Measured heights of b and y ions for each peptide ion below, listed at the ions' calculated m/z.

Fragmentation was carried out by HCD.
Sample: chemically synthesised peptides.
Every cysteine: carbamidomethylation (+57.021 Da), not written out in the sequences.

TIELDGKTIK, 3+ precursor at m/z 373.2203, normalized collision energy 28
- 147.113	397 [y1]
- 215.139	1000 [b2]
- 260.197	82 [y2]
- 273.684	356 [y5^2+]
- 331.198	164 [y6^2+]
- 344.182	41 [b3]
- 361.245	233 [y3]
- 387.740	219 [y7^2+]
- 452.261	288 [y8^2+]
- 489.340	27 [y4]
- 508.803	110 [y9^2+]
- 546.361	301 [y5]
- 661.388	616 [y6]
- 757.409	41 [b7]
- 774.472	233 [y7]
- 903.515	82 [y8]

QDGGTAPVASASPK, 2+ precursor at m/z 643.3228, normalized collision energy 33
- 147.113	30 [y1]
- 244.093	150 [b2]
- 244.166	250 [y2]
- 301.114	30 [b3]
- 331.198	140 [y3]
- 358.136	30 [b4]
- 378.716	140 [y8^2+]
- 402.235	40 [y4]
- 414.235	30 [y9^2+]
- 459.183	20 [b5]
- 489.267	120 [y5]
- 530.221	20 [b6]
- 560.304	170 [y6]
- 659.372	60 [y7]
- 756.425	1000 [y8]
- 827.462	250 [y9]
- 928.510	70 [y10]
- 985.531	60 [y11]
- 1042.553	220 [y12]
- 1157.580	80 [y13]

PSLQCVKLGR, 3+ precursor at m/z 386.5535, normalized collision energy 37
- 175.119	590 [y1]
- 185.092	200 [b2]
- 232.140	470 [y2]
- 237.163	50 [y4^2+]
- 286.698	10 [y5^2+]
- 298.176	80 [b3]
- 345.224	770 [y3]
- 366.713	110 [y6^2+]
- 426.235	110 [b4]
- 430.742	30 [y7^2+]
- 473.319	920 [y4]
- 487.284	20 [y8^2+]
- 530.800	30 [y9^2+]
- 572.388	600 [y5]
- 732.419	1000 [y6]
- 860.477	580 [y7]

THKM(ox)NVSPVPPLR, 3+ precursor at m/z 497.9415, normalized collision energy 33
- 175.119	70 [y1]
- 239.114	130 [b2]
- 241.658	210 [y4^2+]
- 314.647	10 [b5^2+]
- 339.719	20 [y6^2+]
- 364.181	40 [b6^2+]
- 385.256	130 [y3]
- 407.697	80 [b7^2+]
- 456.224	120 [b8^2+]
- 482.309	1000 [y4]
- 505.758	20 [b9^2+]
- 581.377	70 [y5]
- 627.355	10 [y11^2+]
- 628.287	30 [b5]
- 678.430	790 [y6]
- 727.356	40 [b6]
- 765.462	200 [y7]
- 814.388	40 [b7]

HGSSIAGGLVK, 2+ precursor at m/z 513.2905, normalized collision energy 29
- 147.113	380 [y1]
- 195.088	520 [b2]
- 246.181	280 [y2]
- 282.120	100 [b3]
- 305.651	20 [b7^2+]
- 334.162	100 [b8^2+]
- 359.265	30 [y3]
- 369.152	30 [b4]
- 390.704	80 [b9^2+]
- 416.287	40 [y4]
- 473.308	110 [y5]
- 482.236	70 [b5]
- 544.345	150 [y6]
- 553.273	90 [b6]
- 610.294	30 [b7]
- 657.429	70 [y7]
- 667.316	440 [b8]
- 744.461	160 [y8]
- 780.400	720 [b9]
- 831.493	490 [y9]
- 879.468	380 [b10]
- 888.515	1000 [y10]

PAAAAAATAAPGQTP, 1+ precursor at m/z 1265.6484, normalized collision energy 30
- 169.097	70 [b2]
- 240.134	200 [b3]
- 311.171	360 [b4]
- 382.208	370 [b5]
- 453.246	450 [b6]
- 524.283	120 [b7]
- 570.288	1000 [y6]
- 625.330	420 [b8]
- 641.325	240 [y7]
- 696.367	460 [b9]

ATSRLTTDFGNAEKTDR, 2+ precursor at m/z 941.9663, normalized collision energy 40
- 173.092	180 [b2]
- 175.119	1000 [y1]
- 290.146	90 [y2]
- 391.194	100 [y3]
- 416.225	260 [b4]
- 423.719	10 [b8^2+]
- 519.289	270 [y4]
- 525.764	10 [b10^2+]
- 529.309	30 [b5]
- 618.304	30 [b12^2+]
- 630.357	50 [b6]
- 648.331	60 [y5]
- 719.368	70 [y6]
- 731.405	40 [b7]
- 734.357	10 [y13^2+]
- 797.397	20 [b15^2+]
- 812.408	20 [y14^2+]
- 833.411	30 [y7]
- 846.432	680 [b8]
- 854.910	20 [b16^2+]
- 855.924	10 [y15^2+]
- 890.433	140 [y8]
- 906.448	10 [y16^2+]
- 993.500	60 [b9]
- 1037.501	530 [y9]
- 1050.521	90 [b10]
- 1152.528	120 [y10]
- 1164.564	80 [b11]
- 1235.601	60 [b12]
- 1253.576	130 [y11]
- 1354.623	150 [y12]
- 1364.644	100 [b13]
- 1467.707	80 [y13]
- 1492.739	20 [b14]
- 1708.814	60 [b16]

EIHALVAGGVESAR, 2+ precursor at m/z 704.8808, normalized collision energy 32
- 175.119	207 [y1]
- 333.188	49 [y3]
- 380.193	768 [b3]
- 451.230	524 [b4]
- 564.314	232 [b5]
- 583.817	512 [y12^2+]
- 618.321	61 [y6]
- 640.359	73 [y13^2+]
- 663.382	85 [b6]
- 675.342	500 [y7]
- 746.379	963 [y8]
- 845.448	1000 [y9]
- 958.532	878 [y10]
- 1029.569	963 [y11]
- 1166.628	85 [y12]